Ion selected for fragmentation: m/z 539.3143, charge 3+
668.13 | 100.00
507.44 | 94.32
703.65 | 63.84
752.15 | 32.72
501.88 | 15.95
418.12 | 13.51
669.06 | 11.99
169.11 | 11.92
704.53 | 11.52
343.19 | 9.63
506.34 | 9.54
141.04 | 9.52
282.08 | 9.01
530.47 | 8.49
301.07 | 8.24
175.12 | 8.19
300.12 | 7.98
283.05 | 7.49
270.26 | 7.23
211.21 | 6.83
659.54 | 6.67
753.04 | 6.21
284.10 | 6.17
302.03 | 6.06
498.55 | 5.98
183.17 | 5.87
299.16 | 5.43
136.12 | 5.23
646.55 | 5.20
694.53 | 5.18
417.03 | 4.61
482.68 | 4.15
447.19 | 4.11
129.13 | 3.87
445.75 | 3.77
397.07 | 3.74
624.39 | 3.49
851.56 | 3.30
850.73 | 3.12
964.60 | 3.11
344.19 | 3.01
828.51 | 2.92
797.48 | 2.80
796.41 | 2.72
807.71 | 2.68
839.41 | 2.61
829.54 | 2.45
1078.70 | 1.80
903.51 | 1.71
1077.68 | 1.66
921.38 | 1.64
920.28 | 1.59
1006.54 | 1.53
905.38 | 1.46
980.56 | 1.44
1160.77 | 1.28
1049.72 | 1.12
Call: LPAPTRTPATAPVPAR
Certainty: 99%
Also possible: none found
PTMs: none
Formula: C72H122N22O20
Bonds covered: 9 of 15
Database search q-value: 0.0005
Source protein: DNA repair protein XRCC1 (XRCC1, P18887)
Location: 275-290
Neutral mass: 1614.921 Da
Stretches of unproven order: P4-R6, T7-P8, A9-T10, P12-V13, P14-A15
Assignments: 175.12 -> y1 | 183.17 -> a2 | 211.21 -> b2 | 270.26 -> y5^2 | 282.08 -> b3 | 343.19 -> y3 | 418.12 -> b8^2 | 445.75 -> y13^3 | 501.88 -> y15^3 | 530.47 -> b11-18^2 | 668.13 -> y13^2 | 703.65 -> y14^2 | 752.15 -> y15^2 | 980.56 -> y10 | 1006.54 -> b10 | 1077.68 -> b11

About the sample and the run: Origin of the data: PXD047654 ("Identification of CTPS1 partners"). Sample species: Homo sapiens. The sample: strain: HEK293T; material: cells; extract: GFP-Trap immunoprecipitate, on-bead tryptic digest. Digestion: trypsin. Instrument and fragmentation method: Orbitrap Fusion, HCD. MS2 resolution: low (0.5 m/z tolerance).